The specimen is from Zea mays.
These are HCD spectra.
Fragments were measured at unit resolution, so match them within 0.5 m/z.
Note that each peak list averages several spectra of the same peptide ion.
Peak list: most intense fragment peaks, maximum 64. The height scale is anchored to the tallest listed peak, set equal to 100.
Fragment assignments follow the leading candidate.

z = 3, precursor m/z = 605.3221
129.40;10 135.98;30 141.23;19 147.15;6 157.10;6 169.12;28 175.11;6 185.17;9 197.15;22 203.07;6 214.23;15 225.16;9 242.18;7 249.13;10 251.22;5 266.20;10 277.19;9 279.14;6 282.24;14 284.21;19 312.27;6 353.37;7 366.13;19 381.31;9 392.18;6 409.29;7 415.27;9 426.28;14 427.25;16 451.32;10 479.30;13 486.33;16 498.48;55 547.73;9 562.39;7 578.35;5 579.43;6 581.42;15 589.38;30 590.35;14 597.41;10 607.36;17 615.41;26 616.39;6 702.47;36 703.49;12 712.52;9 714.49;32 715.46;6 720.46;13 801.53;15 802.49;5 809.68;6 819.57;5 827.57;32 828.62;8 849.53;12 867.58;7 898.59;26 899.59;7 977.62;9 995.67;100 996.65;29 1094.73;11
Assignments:
m/z 147.15: y1
m/z 284.21: y2
m/z 415.27: y3
m/z 486.33: y4
m/z 615.41: y5
m/z 714.49: y6
m/z 827.57: y7
m/z 898.59: y8
m/z 995.67: y9
m/z 498.48: y9²⁺
m/z 1094.73: y10
m/z 242.18: b2
m/z 607.36: b5
m/z 720.46: b6
m/z 819.57: b7
m/z 266.20: y2-H2O
m/z 597.41: y5-H2O
m/z 809.68: y7-H2O
m/z 977.62: y9-H2O
m/z 225.16: b2-NH3
m/z 312.27: b3-NH3
m/z 426.28: b4-H2O
m/z 427.25: b4-NH3
m/z 589.38: b5-H2O
m/z 702.47: b6-H2O
m/z 801.53: b7-H2O
m/z 214.23: a2
m/z 579.43: a5
m/z 135.98: Y immonium
m/z 616.39: y5 isotope
m/z 703.49: b6-H2O isotope
m/z 715.46: y6 isotope
m/z 828.62: y7 isotope
m/z 996.65: y9 isotope
Candidate peptides:
  QLSDYIVPALVEAMHK (0.99)
Modified residues: none; Backbone bonds with an ion: 12 of 15